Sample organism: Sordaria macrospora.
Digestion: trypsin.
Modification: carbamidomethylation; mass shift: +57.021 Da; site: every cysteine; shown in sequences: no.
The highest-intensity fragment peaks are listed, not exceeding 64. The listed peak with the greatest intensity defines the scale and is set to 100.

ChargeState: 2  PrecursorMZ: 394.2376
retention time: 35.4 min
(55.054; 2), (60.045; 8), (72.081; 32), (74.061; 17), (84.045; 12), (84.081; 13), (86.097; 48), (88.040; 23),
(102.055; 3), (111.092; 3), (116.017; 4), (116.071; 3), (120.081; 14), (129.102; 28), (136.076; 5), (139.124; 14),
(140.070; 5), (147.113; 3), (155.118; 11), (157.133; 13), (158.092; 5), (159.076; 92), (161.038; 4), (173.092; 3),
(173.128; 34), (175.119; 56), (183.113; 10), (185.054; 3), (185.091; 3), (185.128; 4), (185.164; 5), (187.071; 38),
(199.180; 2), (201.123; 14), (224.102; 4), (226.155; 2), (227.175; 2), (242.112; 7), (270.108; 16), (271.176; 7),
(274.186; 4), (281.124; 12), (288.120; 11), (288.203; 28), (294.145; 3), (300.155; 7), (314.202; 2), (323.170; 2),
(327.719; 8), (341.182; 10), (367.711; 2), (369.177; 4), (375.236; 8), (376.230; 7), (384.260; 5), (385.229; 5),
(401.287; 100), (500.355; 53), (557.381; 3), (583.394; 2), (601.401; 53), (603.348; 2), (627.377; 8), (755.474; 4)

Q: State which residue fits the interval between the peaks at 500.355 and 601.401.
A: Difference 101.046, in line with threonine (T) (residue mass 101.048).

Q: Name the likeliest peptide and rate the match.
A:
#1 DATVLLR 99%

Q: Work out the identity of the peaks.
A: {"y3": 401.287, "a2": 159.076, "y1": 175.119, "y5": 601.401, "y4": 500.355, "imm. L/I": 86.097, "b2": 187.071, "TV-28 internal": 173.128, "imm. V": 72.081, "y2": 288.203, "a1": 88.040, "imm. T": 74.061, "b3-18": 270.108, "TV internal": 201.123, "b3": 288.120, "TV-18 internal": 183.113, "y6-18^2": 327.719, "y2-17": 271.176, "y1-17": 158.092, "prec-18^2": 385.229, "y3-17": 384.260, "b4-18": 369.177, "AT internal": 173.092, "LL-28 internal": 199.180, "y5-18": 583.394, "LL internal": 227.175}

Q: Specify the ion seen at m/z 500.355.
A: At m/z 500.355 the ion is y4, which denotes the last 4 residues (VLLR), charge 1+.

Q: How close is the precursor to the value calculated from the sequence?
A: Against the calculated m/z of 394.2373, the error is +0.9 ppm.

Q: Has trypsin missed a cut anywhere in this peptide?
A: There are none.

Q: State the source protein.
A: DNA ligase (SMACR_00082, A0A8S8ZKB7), residues 155 to 161.